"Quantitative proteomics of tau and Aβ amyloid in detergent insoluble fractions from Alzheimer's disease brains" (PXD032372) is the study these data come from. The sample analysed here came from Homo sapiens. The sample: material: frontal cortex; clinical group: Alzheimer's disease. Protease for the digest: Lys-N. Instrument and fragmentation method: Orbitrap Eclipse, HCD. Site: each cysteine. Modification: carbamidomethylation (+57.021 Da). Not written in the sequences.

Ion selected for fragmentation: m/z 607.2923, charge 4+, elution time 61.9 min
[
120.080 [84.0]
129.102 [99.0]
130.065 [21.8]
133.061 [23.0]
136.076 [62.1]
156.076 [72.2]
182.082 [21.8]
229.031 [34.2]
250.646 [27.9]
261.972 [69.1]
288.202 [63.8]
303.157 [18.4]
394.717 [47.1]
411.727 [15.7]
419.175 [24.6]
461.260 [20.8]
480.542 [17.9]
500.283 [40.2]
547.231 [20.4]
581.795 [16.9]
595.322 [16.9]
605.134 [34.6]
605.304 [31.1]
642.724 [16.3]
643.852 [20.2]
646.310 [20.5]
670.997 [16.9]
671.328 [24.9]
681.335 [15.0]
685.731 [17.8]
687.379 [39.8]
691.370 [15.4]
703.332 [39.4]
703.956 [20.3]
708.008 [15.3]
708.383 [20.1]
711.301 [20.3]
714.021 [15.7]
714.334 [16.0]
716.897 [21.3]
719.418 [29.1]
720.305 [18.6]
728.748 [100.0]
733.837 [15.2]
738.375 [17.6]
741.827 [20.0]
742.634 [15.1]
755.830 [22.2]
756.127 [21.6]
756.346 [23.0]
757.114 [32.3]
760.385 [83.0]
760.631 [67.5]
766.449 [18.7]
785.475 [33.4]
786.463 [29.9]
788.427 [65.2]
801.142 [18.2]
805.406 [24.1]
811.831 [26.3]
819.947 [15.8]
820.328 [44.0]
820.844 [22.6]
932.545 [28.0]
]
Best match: KKFVLCPECENPETDLHVNP, 0.60
Observed mass: 2425.140 Da
What each peak is:
b2++	129.102
imm(F)	120.080
b11++	703.332
b10++	646.310
b9++	581.795
Probable co-eluting peptide: KLTLDTIFVPNTGKKSG (3+), giving y7 691.370, b7 785.475, y8 788.427, b8 932.545